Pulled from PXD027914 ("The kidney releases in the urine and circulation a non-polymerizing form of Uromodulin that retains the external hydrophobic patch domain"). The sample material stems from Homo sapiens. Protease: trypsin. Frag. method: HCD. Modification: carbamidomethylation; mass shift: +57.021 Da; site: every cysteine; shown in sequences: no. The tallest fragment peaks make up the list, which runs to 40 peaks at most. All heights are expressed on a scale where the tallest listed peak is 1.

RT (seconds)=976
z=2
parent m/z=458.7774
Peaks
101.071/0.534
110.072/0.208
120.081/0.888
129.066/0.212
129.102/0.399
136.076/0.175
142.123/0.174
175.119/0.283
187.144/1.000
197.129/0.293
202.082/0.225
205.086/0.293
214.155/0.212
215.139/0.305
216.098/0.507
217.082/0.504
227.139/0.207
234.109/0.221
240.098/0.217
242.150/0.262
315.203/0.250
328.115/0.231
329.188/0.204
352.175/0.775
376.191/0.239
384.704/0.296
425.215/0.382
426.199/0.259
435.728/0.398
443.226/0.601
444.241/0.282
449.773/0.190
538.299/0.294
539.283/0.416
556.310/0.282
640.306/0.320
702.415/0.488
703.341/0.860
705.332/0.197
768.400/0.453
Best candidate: unknown
Observed mass: 915.540 Da